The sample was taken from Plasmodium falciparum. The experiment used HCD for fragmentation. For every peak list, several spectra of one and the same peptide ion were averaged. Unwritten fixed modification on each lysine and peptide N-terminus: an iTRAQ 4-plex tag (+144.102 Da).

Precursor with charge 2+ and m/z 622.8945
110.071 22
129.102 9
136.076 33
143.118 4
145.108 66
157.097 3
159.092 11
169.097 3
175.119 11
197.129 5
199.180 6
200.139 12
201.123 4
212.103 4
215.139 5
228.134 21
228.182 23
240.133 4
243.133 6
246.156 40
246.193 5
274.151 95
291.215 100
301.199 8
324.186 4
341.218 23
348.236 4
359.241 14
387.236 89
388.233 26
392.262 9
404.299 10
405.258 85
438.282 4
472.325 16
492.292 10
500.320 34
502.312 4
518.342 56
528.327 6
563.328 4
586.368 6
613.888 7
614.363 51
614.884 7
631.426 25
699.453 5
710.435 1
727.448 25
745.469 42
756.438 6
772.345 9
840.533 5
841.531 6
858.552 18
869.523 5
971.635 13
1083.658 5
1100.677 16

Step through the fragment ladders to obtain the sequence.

The 2+ precursor ion, m/z 622.8945, has neutral mass 1243.774 Da.

y series, reading in from the C-terminus, initial value water plus a proton (19.018):
y1 291.215: +272.197 = K(+144.10)
y2 405.258: +114.043 = N
y3 518.342: +113.084 = L/I
y4 631.426: +113.084 = L/I
y5 745.469: +114.043 = N
y6 858.552: +113.083 = L/I
y7 971.635: +113.083 = L/I
The gap from the last y ion to the whole peptide (MH+) is 273.15, which corresponds to E with the terminal +144.10

b ladder as read from the N-terminus, with a proton (1.007) as the base:
b1 274.151: +273.144 = E with the terminal +144.10
b2 387.236: +113.085 = L/I
b3 500.320: +113.084 = L/I
b4 614.363: +114.043 = N
b5 727.448: +113.085 = L/I
b6 840.533: +113.085 = L/I
Subtract the last b ion from the whole peptide (MH+, less water): 386.24 = a gap that may be K(+144.10) + N (this step gives no order)

It matches ELINLLNK, which is 1243.774 Da by calculation. Telling L from I takes more than these masses.

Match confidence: secure, 99%
What each peak is: y1 (291.215) | b1 (274.151) | b2 (387.236) | y2 (405.258) | cleaved tag (145.108) | y3 (518.342) | b4 (614.363) | y5 (745.469) | a1 (246.156) | b3 (500.320) | y2-NH3 (388.233) | y4 (631.426) | b5 (727.448) | int(LIN) (341.218) | int(IN) (228.134) | y6 (858.552) | a3 (472.325) | a2 (359.241) | y7 (971.635) | int(IN-CO) (200.139) | parent-H2O²⁺ (613.888) | y6-NH3 (841.531) | a4 (586.368) | b6 (840.533) | a5 (699.453)